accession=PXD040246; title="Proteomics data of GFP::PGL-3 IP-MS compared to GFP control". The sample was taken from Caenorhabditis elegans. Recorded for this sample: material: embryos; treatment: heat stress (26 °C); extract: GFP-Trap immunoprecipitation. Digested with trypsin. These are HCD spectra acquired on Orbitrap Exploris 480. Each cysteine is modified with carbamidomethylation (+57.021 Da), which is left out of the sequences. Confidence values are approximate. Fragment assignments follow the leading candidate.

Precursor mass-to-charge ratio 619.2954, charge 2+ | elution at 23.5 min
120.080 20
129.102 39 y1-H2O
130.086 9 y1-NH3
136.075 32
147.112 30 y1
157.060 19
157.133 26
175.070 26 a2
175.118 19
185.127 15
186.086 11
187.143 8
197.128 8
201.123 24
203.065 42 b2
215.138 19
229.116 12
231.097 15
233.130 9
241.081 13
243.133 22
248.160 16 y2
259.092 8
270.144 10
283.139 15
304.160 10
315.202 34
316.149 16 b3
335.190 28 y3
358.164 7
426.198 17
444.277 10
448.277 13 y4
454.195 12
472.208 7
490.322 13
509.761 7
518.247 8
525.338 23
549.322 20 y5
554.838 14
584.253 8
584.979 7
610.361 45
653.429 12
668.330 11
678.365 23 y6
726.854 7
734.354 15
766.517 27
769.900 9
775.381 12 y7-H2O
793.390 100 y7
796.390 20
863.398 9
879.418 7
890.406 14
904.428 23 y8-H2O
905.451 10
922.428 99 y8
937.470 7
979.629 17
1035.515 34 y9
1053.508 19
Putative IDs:
* SDLEDETLSTK 99%
Monoisotopic mass: 1236.5721 Da | Precursor mass error: +3.3 ppm | Backbone bonds with an ion: 9 of 10 | Source protein: FLYWCH transcription factor 3 (flh-3, Q9XWQ6) | Position in protein: 240-250 | Species: Caenorhabditis elegans